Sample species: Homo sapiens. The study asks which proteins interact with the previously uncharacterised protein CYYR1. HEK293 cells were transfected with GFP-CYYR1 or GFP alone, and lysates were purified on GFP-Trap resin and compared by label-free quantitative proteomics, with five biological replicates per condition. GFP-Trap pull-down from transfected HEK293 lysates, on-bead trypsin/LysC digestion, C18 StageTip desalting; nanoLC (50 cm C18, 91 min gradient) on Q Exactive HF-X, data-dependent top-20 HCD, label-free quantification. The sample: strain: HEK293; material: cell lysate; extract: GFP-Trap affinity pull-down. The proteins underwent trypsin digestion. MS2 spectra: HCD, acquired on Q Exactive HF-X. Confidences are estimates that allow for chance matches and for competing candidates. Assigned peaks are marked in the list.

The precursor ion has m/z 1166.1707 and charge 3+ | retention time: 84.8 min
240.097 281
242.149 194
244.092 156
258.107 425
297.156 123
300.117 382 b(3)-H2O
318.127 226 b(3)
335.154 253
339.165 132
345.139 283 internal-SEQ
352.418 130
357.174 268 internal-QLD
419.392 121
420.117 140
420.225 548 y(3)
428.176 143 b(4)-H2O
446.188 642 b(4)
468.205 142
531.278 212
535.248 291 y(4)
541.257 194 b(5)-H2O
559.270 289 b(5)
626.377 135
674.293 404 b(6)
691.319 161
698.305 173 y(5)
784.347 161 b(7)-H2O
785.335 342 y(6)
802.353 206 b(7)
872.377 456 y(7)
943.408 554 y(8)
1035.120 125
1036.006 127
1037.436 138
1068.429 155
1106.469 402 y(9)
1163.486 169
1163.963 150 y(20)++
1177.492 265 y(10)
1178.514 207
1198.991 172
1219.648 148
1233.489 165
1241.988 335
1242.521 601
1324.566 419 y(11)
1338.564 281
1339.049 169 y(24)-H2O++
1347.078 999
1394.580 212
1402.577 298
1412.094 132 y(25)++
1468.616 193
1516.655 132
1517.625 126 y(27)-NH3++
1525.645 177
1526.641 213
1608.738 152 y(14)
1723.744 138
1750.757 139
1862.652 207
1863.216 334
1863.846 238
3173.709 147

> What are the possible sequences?
TSEQLDQPISACCFNHNGNIFAYASSYDWSK
How sure: probable

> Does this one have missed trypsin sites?
No site was missed.

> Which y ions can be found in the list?
y3, y4, y5, y6, y7, y8, y9, y10, y11, y14, y20 and y25.

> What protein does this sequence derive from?
mRNA export factor RAE1 (RAE1, P78406), residues 310 to 340.